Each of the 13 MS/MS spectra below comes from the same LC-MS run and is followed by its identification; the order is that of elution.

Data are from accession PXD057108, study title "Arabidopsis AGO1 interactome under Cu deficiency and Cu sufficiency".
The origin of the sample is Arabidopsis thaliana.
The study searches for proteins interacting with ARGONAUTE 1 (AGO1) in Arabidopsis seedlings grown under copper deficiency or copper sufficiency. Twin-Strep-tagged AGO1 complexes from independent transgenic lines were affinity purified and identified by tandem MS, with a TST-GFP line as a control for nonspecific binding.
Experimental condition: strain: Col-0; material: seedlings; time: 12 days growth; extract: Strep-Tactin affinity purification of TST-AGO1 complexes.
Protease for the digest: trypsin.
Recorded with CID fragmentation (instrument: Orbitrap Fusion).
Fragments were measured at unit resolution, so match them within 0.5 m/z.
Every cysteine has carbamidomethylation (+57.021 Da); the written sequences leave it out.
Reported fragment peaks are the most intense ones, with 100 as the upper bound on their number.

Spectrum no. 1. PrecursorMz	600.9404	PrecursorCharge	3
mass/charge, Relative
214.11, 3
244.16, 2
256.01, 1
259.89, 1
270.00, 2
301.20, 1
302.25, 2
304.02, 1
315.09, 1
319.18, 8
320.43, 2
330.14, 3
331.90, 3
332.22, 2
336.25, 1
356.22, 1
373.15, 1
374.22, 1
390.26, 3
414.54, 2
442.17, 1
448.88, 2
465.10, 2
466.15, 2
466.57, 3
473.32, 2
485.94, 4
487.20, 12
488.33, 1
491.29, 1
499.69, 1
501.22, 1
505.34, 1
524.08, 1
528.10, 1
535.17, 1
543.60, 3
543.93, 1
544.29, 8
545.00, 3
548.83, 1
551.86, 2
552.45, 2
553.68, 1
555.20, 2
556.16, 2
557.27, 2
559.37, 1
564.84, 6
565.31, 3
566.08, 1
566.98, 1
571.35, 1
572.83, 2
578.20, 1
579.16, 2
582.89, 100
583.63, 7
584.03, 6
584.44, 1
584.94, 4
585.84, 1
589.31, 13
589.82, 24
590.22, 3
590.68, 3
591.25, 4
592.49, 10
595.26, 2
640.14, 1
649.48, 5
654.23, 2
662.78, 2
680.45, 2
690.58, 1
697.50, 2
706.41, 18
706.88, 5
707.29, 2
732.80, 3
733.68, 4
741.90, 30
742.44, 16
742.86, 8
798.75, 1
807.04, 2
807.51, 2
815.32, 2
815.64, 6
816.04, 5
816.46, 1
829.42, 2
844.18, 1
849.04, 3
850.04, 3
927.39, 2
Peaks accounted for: {"319.18": "b3", "485.94": "b10^2", "487.20": "y4", "488.33": "y4 M+1", "544.29": "y15^3", "589.82": "y11-H2O^2", "662.78": "y12^2", "706.41": "b14^2 or y13^2", "741.90": "y14^2"}
Best candidate: NGFASQNHGGTENPSQR
Reliability: very strong, 99%
Alternative assignments: -
Chemical formula: C72H109N27O28
Share of listed intensity explained: 25%
Bonds covered: 5 of 16

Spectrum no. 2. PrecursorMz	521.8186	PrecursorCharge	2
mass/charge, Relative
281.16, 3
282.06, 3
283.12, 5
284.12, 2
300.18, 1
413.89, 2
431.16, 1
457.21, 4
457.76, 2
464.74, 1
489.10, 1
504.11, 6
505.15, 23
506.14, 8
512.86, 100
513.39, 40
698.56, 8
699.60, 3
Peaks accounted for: {"413.89": "y7^2", "457.21": "y8^2", "512.86": "precursor-H2O^2", "698.56": "y6", "699.60": "y6 M+1"}
Best candidate: ESKPTILVR
Reliability: strong, 90%
Alternative assignments: -
Chemical formula: C46H83N13O14
Share of listed intensity explained: 54%
Bonds covered: 3 of 8

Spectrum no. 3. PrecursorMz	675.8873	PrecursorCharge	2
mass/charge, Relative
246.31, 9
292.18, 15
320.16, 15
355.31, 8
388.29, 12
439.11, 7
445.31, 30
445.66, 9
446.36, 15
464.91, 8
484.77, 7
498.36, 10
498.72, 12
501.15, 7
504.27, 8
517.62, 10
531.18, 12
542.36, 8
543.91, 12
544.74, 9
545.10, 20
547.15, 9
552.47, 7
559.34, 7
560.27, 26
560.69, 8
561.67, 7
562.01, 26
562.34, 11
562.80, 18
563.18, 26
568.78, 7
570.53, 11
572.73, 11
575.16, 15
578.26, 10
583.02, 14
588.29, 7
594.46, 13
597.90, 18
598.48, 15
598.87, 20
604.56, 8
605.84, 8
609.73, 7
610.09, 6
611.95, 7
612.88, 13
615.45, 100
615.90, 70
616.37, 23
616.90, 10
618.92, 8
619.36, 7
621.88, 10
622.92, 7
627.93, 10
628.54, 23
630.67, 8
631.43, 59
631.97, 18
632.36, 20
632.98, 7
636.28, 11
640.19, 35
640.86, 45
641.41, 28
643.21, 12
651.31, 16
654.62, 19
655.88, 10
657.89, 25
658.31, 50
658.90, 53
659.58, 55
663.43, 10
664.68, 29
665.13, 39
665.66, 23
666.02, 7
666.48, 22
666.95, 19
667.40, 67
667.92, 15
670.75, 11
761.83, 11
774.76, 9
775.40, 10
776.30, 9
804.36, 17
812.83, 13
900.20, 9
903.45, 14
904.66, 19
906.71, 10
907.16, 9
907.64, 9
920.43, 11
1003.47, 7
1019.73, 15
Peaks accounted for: {"292.18": "a3", "320.16": "b3", "445.31": "y4", "542.36": "y5-H2O", "559.34": "b5-H2O", "560.27": "y5 or b5-NH3", "666.95": "precursor-H2O^2", "903.45": "y8"}
Best candidate: GVYKETIDIGKK
Reliability: strong, 90%
Alternative assignments: -
Chemical formula: C61H103N15O19
Share of listed intensity explained: 8%
Bonds covered: 3 of 11

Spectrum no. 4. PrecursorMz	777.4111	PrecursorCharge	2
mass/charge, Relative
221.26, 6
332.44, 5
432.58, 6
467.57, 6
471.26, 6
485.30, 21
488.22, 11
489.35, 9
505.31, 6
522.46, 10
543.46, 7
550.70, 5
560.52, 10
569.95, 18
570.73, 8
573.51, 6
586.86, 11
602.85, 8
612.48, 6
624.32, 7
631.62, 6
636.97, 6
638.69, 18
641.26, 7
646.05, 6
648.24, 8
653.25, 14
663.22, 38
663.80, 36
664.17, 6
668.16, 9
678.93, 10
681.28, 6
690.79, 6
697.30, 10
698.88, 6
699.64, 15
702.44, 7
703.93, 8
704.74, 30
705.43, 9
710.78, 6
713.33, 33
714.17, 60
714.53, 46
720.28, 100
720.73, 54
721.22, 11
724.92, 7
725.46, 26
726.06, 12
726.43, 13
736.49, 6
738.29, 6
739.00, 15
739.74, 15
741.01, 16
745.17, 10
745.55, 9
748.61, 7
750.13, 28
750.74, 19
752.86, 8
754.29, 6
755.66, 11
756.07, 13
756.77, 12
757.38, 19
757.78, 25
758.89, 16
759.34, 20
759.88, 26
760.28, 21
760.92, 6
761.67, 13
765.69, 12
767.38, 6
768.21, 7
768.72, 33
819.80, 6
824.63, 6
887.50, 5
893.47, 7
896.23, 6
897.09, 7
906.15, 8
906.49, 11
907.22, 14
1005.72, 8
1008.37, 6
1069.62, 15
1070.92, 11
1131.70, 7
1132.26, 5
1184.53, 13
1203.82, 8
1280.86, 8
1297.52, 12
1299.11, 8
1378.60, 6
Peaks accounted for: {"485.30": "b4", "560.52": "y5", "648.24": "b5", "713.33": "y12^2", "768.72": "precursor-H2O^2", "906.49": "y8", "1069.62": "y9", "1184.53": "y10", "1297.52": "y11"}
Best candidate: KKIDYSMQLNASR
Reliability: very strong, 99%
Alternative assignments: -
Chemical formula: C66H112N20O21S
Share of listed intensity explained: 11%
Bonds covered: 6 of 12

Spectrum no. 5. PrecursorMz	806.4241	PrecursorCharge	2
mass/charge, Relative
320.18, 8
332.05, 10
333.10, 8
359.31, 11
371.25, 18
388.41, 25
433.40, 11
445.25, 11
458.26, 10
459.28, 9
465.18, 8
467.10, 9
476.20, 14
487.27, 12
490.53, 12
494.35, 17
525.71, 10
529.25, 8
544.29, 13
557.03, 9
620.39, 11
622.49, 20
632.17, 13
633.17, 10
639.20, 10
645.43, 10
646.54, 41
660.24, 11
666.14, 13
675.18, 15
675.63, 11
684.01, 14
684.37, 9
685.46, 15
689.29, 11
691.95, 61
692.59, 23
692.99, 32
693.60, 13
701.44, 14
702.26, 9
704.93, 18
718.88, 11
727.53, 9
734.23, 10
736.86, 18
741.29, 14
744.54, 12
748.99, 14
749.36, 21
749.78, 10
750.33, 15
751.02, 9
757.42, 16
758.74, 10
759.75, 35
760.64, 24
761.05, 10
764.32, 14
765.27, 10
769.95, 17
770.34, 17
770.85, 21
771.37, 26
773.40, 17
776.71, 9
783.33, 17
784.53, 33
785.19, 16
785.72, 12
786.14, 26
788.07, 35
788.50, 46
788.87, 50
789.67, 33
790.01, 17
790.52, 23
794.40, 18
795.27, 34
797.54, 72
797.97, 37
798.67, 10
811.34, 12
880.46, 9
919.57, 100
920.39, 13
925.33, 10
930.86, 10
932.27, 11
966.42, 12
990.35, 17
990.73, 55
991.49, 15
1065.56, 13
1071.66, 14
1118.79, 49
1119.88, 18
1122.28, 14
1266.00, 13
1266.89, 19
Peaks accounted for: {"494.35": "b5", "622.49": "b6", "646.54": "y6", "684.01": "y13^2 or b14^2", "727.53": "y14^2", "744.54": "y7-NH3", "797.54": "precursor-H2O^2", "919.57": "y9", "920.39": "y9 M+1", "990.73": "y10", "1118.79": "y11", "1119.88": "y11 M+1"}
Best candidate: TGSTFKAGTDSIISAR
Reliability: very strong, 99%
Alternative assignments: -
Chemical formula: C68H114N20O25
Share of listed intensity explained: 22%
Bonds covered: 5 of 15

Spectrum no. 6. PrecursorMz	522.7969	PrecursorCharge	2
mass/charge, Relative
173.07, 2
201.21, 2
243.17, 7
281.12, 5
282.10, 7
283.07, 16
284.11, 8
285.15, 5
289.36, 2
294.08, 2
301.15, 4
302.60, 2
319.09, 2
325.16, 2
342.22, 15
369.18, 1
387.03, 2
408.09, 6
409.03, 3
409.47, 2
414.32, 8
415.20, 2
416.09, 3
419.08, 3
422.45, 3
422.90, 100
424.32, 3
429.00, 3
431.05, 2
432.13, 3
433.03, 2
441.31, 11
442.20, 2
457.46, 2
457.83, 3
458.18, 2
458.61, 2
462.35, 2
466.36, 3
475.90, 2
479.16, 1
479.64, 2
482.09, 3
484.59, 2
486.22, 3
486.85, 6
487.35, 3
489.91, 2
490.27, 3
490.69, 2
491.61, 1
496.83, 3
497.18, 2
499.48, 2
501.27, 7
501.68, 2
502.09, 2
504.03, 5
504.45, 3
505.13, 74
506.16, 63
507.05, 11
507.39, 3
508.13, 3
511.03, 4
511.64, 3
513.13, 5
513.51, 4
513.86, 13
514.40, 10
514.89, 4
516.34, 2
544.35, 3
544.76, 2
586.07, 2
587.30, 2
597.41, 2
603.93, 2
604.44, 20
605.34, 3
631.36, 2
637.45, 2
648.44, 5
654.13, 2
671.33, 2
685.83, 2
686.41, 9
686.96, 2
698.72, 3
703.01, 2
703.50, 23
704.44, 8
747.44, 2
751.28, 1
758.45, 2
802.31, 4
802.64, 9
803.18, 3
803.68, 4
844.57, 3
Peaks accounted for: {"243.17": "b3", "325.16": "b4-NH3", "342.22": "b4", "424.32": "b5-NH3", "441.31": "b5", "442.20": "b5 M+1", "507.39": "y4", "513.86": "precursor-H2O^2", "604.44": "y5", "605.34": "y5 M+1", "637.45": "b7", "686.41": "y6-NH3", "703.50": "y6", "704.44": "y6 M+1", "802.64": "y7"}
Best candidate: NGAVVPVNKF
Reliability: very strong, 99%
Alternative assignments: -
Chemical formula: C48H77N13O13
Share of listed intensity explained: 20%
Bonds covered: 5 of 9

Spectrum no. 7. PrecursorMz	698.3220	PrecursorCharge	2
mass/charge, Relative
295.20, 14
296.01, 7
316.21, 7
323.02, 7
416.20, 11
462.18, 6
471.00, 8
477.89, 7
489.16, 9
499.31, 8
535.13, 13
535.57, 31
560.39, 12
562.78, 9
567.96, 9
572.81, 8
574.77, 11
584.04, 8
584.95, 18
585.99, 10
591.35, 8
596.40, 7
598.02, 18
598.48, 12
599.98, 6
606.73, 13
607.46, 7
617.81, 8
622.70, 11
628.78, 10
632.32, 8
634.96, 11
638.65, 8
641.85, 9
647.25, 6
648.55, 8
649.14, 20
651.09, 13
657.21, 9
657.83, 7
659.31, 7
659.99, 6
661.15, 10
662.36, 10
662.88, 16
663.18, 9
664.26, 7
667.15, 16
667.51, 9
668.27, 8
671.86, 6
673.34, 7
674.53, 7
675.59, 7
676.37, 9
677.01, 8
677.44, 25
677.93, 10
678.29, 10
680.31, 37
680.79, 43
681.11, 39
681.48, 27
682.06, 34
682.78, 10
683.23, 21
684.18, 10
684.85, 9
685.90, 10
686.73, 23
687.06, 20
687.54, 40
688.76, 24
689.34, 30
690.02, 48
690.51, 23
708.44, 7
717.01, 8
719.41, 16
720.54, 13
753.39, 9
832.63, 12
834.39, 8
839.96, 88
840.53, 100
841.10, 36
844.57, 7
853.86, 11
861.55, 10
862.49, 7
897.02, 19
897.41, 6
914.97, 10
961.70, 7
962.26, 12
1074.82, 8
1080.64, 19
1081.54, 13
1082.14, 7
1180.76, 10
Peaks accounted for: {"316.21": "b3", "535.57": "y5", "648.55": "y6", "659.31": "b6-H2O", "677.44": "b6", "689.34": "precursor-H2O^2", "719.41": "y7", "861.55": "b8", "862.49": "b8 M+1", "1080.64": "y10", "1081.54": "y10 M+1"}
Best candidate: SEVDDMALTETGK
Reliability: strong, 90%
Alternative assignments: -
Chemical formula: C56H94N14O25S
Share of listed intensity explained: 11%
Bonds covered: 4 of 12

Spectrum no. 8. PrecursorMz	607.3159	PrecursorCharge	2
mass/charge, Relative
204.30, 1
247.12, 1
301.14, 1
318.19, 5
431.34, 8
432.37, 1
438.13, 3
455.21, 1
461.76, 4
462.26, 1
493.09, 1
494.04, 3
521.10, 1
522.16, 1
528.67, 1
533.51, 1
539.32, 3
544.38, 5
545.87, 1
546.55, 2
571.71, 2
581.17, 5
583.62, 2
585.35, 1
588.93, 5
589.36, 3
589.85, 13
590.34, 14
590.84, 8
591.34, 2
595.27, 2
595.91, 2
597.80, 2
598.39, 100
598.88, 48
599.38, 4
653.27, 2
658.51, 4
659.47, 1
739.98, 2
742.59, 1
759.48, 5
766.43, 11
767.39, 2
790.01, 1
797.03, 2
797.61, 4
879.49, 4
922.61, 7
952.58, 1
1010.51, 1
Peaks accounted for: {"318.19": "y3", "431.34": "y4", "432.37": "y4 M+1", "438.13": "b3-NH3", "461.76": "y8^2", "539.32": "b4-NH3", "544.38": "y5", "598.39": "precursor-H2O^2", "658.51": "y6", "659.47": "y6 M+1", "759.48": "y7", "766.43": "b6-NH3", "767.39": "b6-NH3 M+1", "879.49": "b7-NH3", "922.61": "y8"}
Best candidate: QYYTNLLNGK
Reliability: very strong, 99%
Alternative assignments: -
Chemical formula: C55H84N14O17
Share of listed intensity explained: 53%
Bonds covered: 6 of 9

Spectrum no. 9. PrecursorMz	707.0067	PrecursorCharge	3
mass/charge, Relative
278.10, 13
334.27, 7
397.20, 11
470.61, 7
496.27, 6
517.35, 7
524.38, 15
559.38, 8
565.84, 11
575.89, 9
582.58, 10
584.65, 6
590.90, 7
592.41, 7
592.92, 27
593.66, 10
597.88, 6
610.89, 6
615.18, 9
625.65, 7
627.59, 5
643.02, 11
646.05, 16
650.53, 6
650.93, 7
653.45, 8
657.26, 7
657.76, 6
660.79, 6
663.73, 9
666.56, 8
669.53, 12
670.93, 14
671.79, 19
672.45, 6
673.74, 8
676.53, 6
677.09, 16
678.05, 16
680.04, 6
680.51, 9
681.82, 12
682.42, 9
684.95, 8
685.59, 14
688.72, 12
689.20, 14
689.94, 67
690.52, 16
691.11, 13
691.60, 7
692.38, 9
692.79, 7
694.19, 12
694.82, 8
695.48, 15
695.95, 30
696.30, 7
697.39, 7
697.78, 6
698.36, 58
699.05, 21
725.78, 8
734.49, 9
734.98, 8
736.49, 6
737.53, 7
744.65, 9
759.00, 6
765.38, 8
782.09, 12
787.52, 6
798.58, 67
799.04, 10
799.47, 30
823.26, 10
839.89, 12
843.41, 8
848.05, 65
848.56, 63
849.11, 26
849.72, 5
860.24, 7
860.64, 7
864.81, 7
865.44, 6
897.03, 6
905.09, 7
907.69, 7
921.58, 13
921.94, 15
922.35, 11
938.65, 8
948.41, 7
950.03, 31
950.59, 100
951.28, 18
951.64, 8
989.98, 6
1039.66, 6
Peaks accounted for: {"278.10": "b3", "524.38": "b5", "565.84": "y15^3", "734.49": "y13^2", "798.58": "y14^2", "848.05": "y15^2", "860.64": "y8", "921.58": "y16^2", "950.03": "y17^2"}
Best candidate: GYGFVQFDTEDSAKNAIEK
Reliability: very strong, 99%
Alternative assignments: -
Chemical formula: C94H139N23O33
Share of listed intensity explained: 17%
Bonds covered: 6 of 18

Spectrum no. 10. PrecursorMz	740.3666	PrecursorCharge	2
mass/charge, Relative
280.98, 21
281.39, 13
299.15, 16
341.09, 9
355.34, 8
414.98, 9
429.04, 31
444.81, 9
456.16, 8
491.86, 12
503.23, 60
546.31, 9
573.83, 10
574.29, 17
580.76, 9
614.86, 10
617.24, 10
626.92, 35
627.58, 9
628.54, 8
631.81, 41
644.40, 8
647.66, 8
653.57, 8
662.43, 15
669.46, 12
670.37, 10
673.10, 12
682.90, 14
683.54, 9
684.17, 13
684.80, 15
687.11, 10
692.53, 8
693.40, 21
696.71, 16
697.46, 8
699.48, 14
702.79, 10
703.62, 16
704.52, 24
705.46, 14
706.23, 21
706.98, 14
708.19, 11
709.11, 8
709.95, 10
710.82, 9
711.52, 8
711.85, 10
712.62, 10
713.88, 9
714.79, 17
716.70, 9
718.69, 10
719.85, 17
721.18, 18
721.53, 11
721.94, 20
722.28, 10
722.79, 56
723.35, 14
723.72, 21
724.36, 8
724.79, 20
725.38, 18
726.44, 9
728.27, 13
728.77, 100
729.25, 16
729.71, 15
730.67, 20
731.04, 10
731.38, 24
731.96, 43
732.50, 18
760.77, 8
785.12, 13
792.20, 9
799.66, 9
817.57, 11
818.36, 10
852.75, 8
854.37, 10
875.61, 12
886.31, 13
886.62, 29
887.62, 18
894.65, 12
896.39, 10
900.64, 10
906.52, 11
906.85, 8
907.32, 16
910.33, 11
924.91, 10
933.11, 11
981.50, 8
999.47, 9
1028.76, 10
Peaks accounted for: {"631.81": "y11^2", "644.40": "b12-H2O^2", "731.38": "precursor-H2O^2", "886.62": "y8", "887.62": "y8 M+1", "981.50": "y9-H2O", "999.47": "y9"}
Best candidate: AFDFISDHLTSAR
Reliability: strong, 90%
Alternative assignments: -
Chemical formula: C66H98N18O21
Share of listed intensity explained: 9%
Bonds covered: 3 of 12

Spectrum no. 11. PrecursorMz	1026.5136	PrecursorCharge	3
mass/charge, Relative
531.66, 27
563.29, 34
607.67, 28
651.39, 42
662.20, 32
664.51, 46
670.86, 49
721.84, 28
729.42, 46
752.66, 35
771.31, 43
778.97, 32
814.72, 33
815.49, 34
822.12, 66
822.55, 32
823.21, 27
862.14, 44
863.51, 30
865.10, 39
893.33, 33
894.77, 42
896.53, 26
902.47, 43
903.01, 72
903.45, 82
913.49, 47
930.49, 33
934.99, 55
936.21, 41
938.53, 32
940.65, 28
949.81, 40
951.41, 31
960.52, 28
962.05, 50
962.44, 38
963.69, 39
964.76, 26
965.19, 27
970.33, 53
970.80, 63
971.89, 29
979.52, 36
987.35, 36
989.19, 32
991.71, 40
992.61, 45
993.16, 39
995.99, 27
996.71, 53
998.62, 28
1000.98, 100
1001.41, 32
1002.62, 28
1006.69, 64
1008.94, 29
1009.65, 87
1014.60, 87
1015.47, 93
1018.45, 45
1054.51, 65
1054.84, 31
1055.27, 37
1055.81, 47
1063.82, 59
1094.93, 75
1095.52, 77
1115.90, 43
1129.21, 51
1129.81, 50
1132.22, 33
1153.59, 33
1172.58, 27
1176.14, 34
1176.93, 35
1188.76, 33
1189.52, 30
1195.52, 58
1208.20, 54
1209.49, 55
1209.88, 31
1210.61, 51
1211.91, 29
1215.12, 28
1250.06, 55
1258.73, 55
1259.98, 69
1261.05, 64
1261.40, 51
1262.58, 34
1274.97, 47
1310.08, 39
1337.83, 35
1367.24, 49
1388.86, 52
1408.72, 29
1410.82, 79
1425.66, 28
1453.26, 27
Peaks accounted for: {"563.29": "y4", "729.42": "b7", "778.97": "b16^2", "822.12": "y7", "902.47": "y17^2", "934.99": "b19^2", "963.69": "b20^2", "1054.51": "y20^2", "1209.49": "y11", "1259.98": "y25^2", "1408.72": "y13"}
Best candidate: KFALVGIGAIGCSPNALAQGSQDGTTCVER
Reliability: strong, 90%
Alternative assignments: -
Chemical formula: C129H213N39O44S2
Share of listed intensity explained: 12%
Bonds covered: 10 of 29

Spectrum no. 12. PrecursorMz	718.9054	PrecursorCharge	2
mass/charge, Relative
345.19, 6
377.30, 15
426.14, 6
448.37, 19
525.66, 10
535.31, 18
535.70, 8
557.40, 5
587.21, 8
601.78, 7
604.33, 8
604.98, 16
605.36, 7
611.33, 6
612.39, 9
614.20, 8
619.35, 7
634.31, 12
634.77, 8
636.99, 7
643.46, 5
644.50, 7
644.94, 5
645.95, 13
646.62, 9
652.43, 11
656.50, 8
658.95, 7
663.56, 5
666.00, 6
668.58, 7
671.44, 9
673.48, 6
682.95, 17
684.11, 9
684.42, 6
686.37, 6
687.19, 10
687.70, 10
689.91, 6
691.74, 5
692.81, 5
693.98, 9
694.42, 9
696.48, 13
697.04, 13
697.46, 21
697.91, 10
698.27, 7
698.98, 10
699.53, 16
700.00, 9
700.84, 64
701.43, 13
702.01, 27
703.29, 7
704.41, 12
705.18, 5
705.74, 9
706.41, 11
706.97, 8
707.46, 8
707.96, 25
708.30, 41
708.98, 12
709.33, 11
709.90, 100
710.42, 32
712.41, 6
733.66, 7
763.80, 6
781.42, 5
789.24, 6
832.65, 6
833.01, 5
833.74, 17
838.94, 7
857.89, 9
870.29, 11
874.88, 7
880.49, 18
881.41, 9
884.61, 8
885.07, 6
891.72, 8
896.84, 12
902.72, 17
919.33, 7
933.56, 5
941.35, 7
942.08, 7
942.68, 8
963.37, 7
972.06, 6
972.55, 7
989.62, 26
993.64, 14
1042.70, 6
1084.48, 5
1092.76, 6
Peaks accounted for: {"345.19": "b4", "377.30": "y3", "448.37": "y4", "535.31": "y5", "557.40": "b6", "634.31": "y6", "686.37": "b7-H2O", "704.41": "b7", "709.90": "precursor-H2O^2", "880.49": "y8", "881.41": "y8 M+1", "884.61": "b9-H2O", "902.72": "b9", "989.62": "b10", "993.64": "y9", "1042.70": "b11-H2O", "1092.76": "y10"}
Best candidate: GSTVVLFVVSATEK
Reliability: very strong, 99%
Alternative assignments: -
Chemical formula: C65H109N15O21
Share of listed intensity explained: 26%
Bonds covered: 8 of 13

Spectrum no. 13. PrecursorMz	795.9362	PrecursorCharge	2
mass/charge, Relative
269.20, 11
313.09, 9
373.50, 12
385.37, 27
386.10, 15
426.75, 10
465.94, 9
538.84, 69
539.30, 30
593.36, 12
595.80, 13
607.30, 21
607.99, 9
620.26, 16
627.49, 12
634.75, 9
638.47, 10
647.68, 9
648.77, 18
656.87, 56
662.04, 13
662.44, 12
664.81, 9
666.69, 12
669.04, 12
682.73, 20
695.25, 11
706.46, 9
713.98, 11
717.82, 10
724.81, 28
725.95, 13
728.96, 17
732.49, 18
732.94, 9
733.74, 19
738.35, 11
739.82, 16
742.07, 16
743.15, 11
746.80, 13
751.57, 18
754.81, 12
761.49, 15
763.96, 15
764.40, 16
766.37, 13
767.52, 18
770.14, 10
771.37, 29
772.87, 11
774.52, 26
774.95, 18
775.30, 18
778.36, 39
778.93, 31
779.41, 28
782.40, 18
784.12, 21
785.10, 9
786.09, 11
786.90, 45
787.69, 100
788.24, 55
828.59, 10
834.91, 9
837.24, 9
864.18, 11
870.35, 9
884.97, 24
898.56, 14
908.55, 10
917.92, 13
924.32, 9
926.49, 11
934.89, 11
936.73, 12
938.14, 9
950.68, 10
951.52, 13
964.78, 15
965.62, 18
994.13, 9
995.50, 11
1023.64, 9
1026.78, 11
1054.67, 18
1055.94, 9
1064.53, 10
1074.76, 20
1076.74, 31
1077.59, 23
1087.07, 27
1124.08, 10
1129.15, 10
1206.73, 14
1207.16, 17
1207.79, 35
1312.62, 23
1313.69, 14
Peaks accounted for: {"385.37": "b3", "627.49": "b5", "764.40": "y6", "786.90": "precursor-H2O^2", "908.55": "b8-H2O", "926.49": "b8", "1054.67": "b9", "1206.73": "y10"}
Best candidate: RLDLESLVQFNTR
Reliability: very strong, 99%
Alternative assignments: -
Chemical formula: C69H115N21O22
Share of listed intensity explained: 9%
Bonds covered: 5 of 12